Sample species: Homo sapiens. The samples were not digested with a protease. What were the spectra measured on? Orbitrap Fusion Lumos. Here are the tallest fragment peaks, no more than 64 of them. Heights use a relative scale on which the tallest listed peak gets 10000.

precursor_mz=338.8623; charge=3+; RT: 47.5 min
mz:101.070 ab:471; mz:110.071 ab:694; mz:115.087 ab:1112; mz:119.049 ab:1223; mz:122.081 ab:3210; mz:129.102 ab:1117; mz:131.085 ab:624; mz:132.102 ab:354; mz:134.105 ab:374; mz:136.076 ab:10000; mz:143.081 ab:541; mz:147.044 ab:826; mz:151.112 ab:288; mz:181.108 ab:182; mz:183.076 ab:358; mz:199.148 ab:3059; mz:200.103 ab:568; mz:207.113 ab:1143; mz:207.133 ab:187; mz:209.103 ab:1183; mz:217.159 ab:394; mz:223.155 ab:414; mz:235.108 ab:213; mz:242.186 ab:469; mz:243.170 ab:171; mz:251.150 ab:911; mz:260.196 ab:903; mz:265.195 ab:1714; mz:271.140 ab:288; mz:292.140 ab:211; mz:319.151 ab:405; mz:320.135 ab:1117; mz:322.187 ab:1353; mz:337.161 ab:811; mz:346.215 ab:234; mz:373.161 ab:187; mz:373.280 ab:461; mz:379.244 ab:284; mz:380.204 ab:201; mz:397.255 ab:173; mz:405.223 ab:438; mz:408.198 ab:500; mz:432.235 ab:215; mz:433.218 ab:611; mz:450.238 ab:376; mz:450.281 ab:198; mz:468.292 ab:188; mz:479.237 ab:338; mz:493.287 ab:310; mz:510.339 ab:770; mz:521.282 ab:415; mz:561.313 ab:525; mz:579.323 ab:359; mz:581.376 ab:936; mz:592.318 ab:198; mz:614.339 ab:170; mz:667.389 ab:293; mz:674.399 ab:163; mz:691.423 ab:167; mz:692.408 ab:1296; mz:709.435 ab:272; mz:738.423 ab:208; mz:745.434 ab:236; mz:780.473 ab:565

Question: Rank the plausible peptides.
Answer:
1. YAAQAHLKL | 99%

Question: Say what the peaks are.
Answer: [(101.070, "Q immonium"), (110.071, "H immonium"), (132.102, "y(1)+"), (136.076, "Y immonium"), (207.113, "a(2)+"), (235.108, "b(2)+"), (242.186, "y(2)-H2O+"), (243.170, "y(2)-NH3+"), (260.196, "y(2)+"), (271.140, "int(AAQ)"), (322.187, "int(AHL)"), (337.161, "int(QAH)"), (373.280, "y(3)+"), (379.244, "int(HLK)"), (408.198, "int(AQAH)"), (450.281, "int(AHLK)"), (510.339, "y(4)+"), (581.376, "y(5)+"), (692.408, "y(6)-NH3+"), (709.435, "y(6)+"), (780.473, "y(7)+")]

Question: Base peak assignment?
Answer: m/z 136.076 = Y immonium; the immonium ion of tyrosine.

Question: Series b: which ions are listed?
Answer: b2.